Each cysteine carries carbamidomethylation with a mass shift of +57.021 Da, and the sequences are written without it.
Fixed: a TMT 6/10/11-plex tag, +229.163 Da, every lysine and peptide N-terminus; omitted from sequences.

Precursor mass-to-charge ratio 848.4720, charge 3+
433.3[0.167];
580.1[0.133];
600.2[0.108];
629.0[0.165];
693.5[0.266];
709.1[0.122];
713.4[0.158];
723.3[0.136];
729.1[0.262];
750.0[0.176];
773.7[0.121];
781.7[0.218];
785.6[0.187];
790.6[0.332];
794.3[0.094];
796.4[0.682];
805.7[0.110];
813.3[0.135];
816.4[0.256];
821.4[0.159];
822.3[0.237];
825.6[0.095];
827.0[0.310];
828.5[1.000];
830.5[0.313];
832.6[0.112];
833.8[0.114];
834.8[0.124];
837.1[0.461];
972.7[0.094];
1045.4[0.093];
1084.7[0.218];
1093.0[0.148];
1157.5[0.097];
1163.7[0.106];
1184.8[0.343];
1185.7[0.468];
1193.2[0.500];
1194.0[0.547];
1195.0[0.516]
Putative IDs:
1. EQLLEREEEIAELKAER	very high
Modifications: only the fixed ones | Precursor error: -2.6 ppm | Share of listed intensity explained: 24% | Cleavages seen: 10 of 16 | Precursor neutral mass: 2542.394 Da
Assigned peaks: 580.1 [y8^2+] | 600.2 [b3] | 629.0 [b8^2+] | 693.5 [b9^2+] | 709.1 [y10^2+] | 713.4 [b4] | 729.1 [y16^3+] | 750.0 [b10^2+] | 773.7 [y11^2+] | 785.6 [b11^2+] | 790.6 [b16^3+] | 972.7 [y14^2+] | 1045.4 [y7] | 1093.0 [y16^2+]

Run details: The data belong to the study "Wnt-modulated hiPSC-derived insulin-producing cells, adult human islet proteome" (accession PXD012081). The biological source of the sample is Homo sapiens. The sample: run type: fraction series; material: hiPSC-derived pancreatic endocrine cells and adult pancreatic islets (mixed in TMT pool); extract: basic pH reversed-phase peptide fraction. Proteins were digested with trypsin. Note that the data were acquired on Orbitrap Fusion with CID fragmentation. Fragment masses are of low resolution, good to about 0.5 m/z.